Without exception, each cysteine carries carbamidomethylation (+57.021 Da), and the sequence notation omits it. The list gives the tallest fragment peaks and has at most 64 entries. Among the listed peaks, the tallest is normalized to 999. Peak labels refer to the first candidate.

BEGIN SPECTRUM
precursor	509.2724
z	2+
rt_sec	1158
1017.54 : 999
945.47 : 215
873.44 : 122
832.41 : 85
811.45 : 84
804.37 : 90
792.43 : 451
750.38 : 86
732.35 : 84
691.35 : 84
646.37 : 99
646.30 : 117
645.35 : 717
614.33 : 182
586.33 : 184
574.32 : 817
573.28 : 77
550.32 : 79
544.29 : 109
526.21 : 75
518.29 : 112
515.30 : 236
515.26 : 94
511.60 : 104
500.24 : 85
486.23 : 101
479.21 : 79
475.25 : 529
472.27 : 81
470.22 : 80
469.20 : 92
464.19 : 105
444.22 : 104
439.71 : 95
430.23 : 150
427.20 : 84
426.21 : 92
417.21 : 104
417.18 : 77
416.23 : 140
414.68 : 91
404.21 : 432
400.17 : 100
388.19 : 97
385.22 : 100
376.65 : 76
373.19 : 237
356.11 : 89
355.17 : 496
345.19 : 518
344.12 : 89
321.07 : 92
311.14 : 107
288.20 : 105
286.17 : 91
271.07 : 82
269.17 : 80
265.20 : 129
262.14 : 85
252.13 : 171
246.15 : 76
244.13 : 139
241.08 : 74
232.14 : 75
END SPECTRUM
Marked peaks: 1017.54 = precursor+, 574.32 = y6+, 645.35 = y7+, 475.25 = y5+, 345.19 = a3+, 355.17 = b3-H2O+, 792.43 = y8+, 404.21 = y4+, 373.19 = b3+, 586.33 = a6+, 614.33 = b6+, 416.23 = a4+, 244.13 = y2-H2O+, 444.22 = b4+, 426.21 = b4-H2O+, 262.14 = y2+, 427.20 = b4-NH3+
Best candidate: D(-18.01)KFAVAAADK
Posterior probability: 80%

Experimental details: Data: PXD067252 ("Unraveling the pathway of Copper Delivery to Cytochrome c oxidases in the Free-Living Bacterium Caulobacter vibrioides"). The sample was taken from Caulobacter vibrioides NA1000. Sample details: strain: NA1000; material: whole cells. Cleaved with trypsin. Which instrument? timsTOF Pro.